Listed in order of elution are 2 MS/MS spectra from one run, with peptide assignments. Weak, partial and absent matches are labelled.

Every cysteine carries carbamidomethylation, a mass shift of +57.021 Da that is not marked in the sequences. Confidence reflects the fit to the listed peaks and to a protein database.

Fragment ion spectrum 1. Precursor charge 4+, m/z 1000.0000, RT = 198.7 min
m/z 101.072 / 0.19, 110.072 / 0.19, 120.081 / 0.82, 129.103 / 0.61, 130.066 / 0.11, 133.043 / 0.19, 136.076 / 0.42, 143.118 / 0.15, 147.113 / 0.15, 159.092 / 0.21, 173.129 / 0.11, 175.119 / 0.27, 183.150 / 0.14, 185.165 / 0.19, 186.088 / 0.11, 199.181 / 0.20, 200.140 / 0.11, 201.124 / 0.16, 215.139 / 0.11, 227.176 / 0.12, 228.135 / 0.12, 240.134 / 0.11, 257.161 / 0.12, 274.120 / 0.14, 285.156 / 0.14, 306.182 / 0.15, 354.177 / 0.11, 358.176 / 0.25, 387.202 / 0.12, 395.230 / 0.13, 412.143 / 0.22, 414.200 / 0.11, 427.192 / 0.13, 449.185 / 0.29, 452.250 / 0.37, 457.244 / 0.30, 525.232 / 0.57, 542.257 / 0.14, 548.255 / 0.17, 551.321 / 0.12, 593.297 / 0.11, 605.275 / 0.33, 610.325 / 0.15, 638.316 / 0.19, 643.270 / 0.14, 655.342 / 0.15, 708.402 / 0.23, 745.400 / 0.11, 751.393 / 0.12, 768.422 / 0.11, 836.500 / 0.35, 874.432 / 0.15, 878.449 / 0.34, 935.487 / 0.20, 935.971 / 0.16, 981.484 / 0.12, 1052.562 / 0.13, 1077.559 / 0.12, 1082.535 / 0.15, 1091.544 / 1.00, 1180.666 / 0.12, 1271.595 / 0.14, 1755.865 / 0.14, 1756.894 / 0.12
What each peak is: [(175.119, "y1 +R"), (708.402, "y6"), (836.500, "y7 +K"), (1052.562, "y9 +TD"), (1180.666, "y10 +K"), (878.449, "y15++"), (1091.544, "y19++"), (186.088, "b2 +QG"), (542.257, "b5 +ENL"), (655.342, "b6 +I"), (768.422, "b7 +L"), (1082.535, "y19-H2O++"), (412.143, "b4-NH3"), (525.232, "b5-NH3"), (638.316, "b6-NH3"), (751.393, "b7-NH3"), (101.072, "a1"), (173.129, "SI-CO internal"), (199.181, "LI-CO internal"), (200.140, "NL-CO internal"), (201.124, "SI internal"), (227.176, "LI internal"), (228.135, "NL internal"), (285.156, "IGGG internal"), (414.200, "GENL internal"), (427.192, "PSQN internal"), (120.081, "F immonium"), (136.076, "Y immonium")]
Candidates:
1. QGENLILGFSIGGGIDQDPSQNPFSEDKTDKGIYVTR isolated at M+1, 90%

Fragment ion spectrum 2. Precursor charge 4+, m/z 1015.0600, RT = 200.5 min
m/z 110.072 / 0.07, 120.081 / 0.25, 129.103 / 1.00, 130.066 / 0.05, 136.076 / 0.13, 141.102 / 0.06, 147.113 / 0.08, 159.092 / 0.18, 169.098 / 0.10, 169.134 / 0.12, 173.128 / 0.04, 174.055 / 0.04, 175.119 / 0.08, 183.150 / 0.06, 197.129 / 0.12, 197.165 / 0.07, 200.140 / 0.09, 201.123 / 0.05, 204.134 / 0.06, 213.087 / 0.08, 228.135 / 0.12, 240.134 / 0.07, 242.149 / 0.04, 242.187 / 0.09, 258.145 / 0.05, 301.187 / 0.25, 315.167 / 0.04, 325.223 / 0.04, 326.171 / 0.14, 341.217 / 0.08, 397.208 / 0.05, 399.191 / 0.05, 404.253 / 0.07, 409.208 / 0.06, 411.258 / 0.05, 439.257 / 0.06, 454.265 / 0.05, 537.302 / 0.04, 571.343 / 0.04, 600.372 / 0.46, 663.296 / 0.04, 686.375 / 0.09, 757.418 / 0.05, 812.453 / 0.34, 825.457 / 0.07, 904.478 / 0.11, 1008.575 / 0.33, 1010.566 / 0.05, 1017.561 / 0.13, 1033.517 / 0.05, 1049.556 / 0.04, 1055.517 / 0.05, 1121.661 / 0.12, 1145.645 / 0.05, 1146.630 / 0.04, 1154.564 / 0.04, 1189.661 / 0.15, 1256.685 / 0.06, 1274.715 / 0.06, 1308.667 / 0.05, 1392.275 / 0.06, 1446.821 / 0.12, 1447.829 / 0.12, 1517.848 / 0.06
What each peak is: [(147.113, "y1 +K"), (404.253, "y3 +KE"), (600.372, "y5 +PV"), (812.453, "y7 +PD"), (1008.575, "y9 +PV"), (1121.661, "y10 +I"), (1446.821, "y13 +PLD"), (1517.848, "y14 +A"), (1392.275, "y26++"), (242.187, "b2 +KI"), (571.343, "b5 +SEL"), (686.375, "b6 +D"), (757.418, "b7 +A"), (904.478, "b8 +F"), (1017.561, "b9 +L"), (1145.645, "b10 +K"), (1274.715, "b11 +E"), (1049.556, "b19++"), (129.103, "y1-H2O"), (258.145, "y2-H2O"), (130.066, "y2-NH3++"), (1256.685, "b11-H2O"), (1010.566, "p-H2O++++"), (141.102, "PA-CO internal"), (169.098, "PA internal"), (169.134, "PV-CO internal"), (173.128, "IS-CO internal"), (197.129, "PV internal"), (200.140, "KA internal"), (201.123, "IS internal"), (213.087, "PD internal"), (228.135, "NL internal"), (315.167, "NLS internal"), (325.223, "PVK internal"), (326.171, "PLD internal"), (397.208, "PALN[Deamidated] internal"), (409.208, "PVPD internal"), (439.257, "PLDI internal"), (454.265, "PVKE internal"), (537.302, "PDPVK internal"), (120.081, "F immonium"), (1447.829, "y13 iso1")]
Candidates:
1. KISELDAFLKEPALN[Deamidated]EANLSNLKAPLDIPVPDPVKEK, 50%
2. KISELDAFLKEPALNEAN[Deamidated]LSNLKAPLDIPVPDPVKEK, 30%
3. KISELDAFLKEPALNEANLSN[Deamidated]LKAPLDIPVPDPVKEK, 5%

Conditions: Organism of origin: Homo sapiens. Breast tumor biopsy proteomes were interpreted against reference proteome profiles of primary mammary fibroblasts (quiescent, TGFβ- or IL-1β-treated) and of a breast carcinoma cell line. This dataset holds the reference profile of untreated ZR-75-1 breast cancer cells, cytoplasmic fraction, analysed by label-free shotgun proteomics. Recorded for this sample: strain: ZR-75-1; material: cultured breast cancer cells; health: breast carcinoma cell line; method: label-free LC-MS/MS, Q Exactive. Protease: trypsin. These are HCD spectra.